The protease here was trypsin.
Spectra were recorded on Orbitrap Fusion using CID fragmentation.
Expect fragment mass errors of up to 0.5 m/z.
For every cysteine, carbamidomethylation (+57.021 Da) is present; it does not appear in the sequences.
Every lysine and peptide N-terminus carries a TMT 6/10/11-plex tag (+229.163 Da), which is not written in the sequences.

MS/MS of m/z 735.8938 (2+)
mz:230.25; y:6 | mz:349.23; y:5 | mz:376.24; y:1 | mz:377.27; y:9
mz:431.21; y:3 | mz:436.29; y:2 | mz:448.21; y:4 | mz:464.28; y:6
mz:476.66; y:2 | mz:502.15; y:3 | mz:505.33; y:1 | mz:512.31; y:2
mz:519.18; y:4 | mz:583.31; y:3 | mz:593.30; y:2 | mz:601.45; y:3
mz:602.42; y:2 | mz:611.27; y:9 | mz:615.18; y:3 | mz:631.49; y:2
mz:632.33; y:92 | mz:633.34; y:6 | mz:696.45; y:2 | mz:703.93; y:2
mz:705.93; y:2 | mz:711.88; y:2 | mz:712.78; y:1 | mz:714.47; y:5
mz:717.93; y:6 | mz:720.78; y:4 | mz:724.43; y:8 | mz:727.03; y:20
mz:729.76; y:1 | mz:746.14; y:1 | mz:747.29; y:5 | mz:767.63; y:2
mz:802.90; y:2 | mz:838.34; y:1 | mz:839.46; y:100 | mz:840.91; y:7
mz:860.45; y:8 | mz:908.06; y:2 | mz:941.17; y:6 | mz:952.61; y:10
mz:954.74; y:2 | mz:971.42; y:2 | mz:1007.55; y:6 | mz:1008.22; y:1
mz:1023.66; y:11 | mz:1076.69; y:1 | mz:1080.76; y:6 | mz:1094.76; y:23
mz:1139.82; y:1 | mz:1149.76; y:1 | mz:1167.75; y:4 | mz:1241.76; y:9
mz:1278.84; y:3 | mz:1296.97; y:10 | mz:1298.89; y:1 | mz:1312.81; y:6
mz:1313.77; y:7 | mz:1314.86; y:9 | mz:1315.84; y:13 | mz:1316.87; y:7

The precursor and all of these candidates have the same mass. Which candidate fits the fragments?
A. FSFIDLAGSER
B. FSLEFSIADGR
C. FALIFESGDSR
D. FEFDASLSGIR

A, sequence FSFIDLAGSER. Count of matched b and y ions: 18 for A, 7 for B, 6 for C and 5 for D.

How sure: almost certain
Marked peaks: b5 839.46, y6 632.33, y10 1094.76, p-H2O^2 727.03, b7 1023.66, b6 952.61, b1 377.27, b3 611.27, b4 724.43, y8 860.45, y6 isotope 633.34, b2 464.28, y9 1007.55, b8 1080.76, y7 747.29, a1 349.23, y4 448.21, y5 519.18, b9 1167.75, y4-NH3 431.21, a3 583.31, b3-H2O 593.30, a4 696.45, a2 436.29